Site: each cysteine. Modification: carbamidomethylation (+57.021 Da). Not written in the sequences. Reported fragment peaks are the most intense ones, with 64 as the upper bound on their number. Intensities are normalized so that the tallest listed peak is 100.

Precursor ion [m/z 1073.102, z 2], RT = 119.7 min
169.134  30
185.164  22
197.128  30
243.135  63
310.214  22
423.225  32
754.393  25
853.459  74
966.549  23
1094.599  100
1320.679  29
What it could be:
1) VHAEFGLVLQPEPVLVGVEL (confidence 90%)
Mods: none
Molecular formula: C101H161N23O28
Cleavages seen: 5 of 19
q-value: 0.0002
Measured neutral mass: 2144.189 Da
Residues whose order the peaks leave open: V1-L7, P11-E12, P13-L20
Peak labels: 1094.599: b_10+, 853.459: b_8+, 243.135: y_2-H2O+, 423.225: internal PEPV, 169.134: internal PV-CO, 197.128: internal PV, 1320.679: b_12+, 754.393: b_7+, 966.549: b_9+, 310.214: internal PVL

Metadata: The biological material was derived from Microbacterium sp. The sample: strain: HG3. The proteins underwent trypsin digestion. Data were collected on Q Exactive HF.